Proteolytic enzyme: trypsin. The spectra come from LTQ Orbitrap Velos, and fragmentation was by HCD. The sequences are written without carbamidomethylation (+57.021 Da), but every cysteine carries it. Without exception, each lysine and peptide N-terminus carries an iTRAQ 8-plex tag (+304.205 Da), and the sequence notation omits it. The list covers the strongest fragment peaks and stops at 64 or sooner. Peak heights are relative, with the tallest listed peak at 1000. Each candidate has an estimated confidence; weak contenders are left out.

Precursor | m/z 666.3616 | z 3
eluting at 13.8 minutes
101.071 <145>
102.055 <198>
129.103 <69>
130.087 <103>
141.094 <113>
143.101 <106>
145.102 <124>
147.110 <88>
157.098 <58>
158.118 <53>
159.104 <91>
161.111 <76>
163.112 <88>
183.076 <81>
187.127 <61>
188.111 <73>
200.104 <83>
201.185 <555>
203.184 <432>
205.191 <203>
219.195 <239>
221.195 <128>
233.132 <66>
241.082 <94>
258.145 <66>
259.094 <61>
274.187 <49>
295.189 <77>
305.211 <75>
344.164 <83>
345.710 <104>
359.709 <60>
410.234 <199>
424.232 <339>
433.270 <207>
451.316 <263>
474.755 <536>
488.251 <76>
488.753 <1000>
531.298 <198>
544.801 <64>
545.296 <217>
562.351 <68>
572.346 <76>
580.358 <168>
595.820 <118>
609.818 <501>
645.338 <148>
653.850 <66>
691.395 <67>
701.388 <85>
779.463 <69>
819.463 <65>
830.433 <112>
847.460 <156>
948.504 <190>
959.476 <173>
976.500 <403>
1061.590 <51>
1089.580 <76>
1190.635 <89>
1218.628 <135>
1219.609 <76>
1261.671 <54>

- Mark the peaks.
  488.753  b5++
609.818  b7++
976.500  b5
424.232  b4++
451.316  y1
545.296  b6++
433.270  b1
102.055  imm(E)
948.504  a5
959.476  b5-NH3
580.358  y2
847.460  b4
645.338  b8++
101.071  imm(Q)
1218.628  b7
830.433  b4-NH3
345.710  y3-H2O++
241.082  int. EE-H2O
1190.635  a7
701.388  b3-NH3
200.104  int. AQ
295.189  b2++
572.346  b2-NH3
1089.580  b6
305.211  whole tag
779.463  y4
562.351  y2-H2O
691.395  y3-NH3
819.463  a4
259.094  int. EE
359.709  b3++
1261.671  y8-H2O
1061.590  a6

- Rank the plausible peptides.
    QREEEIEAQEK, probability 0.99

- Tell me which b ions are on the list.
  b1, b2, b3, b4, b5, b6, b7 and b8.

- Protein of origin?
  DnaJ homolog subfamily C member 8 (Dnajc8, Q642C0, Rattus norvegicus), residues 191 to 201.

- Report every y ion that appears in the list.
  y1, y2 and y4.